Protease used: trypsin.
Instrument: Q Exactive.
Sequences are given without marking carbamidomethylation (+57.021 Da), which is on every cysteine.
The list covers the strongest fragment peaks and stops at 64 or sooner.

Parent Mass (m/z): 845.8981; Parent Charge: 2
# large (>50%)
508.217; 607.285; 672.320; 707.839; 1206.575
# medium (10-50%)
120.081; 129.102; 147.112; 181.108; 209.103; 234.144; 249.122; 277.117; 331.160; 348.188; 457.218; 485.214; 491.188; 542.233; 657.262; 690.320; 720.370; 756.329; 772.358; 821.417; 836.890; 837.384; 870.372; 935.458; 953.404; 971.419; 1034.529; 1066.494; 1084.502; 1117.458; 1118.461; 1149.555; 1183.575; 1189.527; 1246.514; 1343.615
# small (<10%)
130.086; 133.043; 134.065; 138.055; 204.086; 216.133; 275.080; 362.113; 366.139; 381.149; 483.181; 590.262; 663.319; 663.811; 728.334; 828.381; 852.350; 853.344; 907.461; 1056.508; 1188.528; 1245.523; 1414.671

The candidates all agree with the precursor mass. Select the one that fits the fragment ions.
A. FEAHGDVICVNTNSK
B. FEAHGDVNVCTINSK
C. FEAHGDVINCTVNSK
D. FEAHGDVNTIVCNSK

Answer: D (FEAHGDVNTIVCNSK). Matched b and y ions stand at 17 for A, 19 for B, 17 for C and 24 for D.

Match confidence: confident, 99%
Ion assignments: {"120.08": "imm. F", "129.10": "y1-H2O", "130.09": "y1-NH3", "133.04": "imm. C(cam)", "147.11": "y1", "181.11": "AH-CO internal", "209.10": "AH internal", "216.13": "y2-H2O", "234.14": "y2", "249.12": "a2", "275.08": "CN internal", "277.12": "b2", "331.16": "y3-NH3", "348.19": "y3", "362.11": "CNS internal", "381.15": "AHGD internal", "457.22": "a4", "485.21": "b4", "491.19": "y4-NH3", "508.22": "y4", "542.23": "b5", "590.26": "y5-NH3", "607.29": "y5", "657.26": "b6", "663.32": "y12-H2O^2", "663.81": "y12-NH3^2", "672.32": "y12^2", "707.84": "y13^2", "720.37": "y6", "728.33": "a7", "756.33": "b7", "772.36": "y14^2", "821.42": "y7", "836.89": "parent-H2O^2", "837.38": "parent-NH3^2", "853.34": "b8-NH3", "870.37": "b8", "935.46": "y8", "953.40": "b9-H2O", "971.42": "b9", "1034.53": "y9", "1056.51": "a10", "1066.49": "b10-H2O", "1084.50": "b10", "1149.56": "y10", "1183.58": "b11", "1206.58": "y11", "1414.67": "y13"}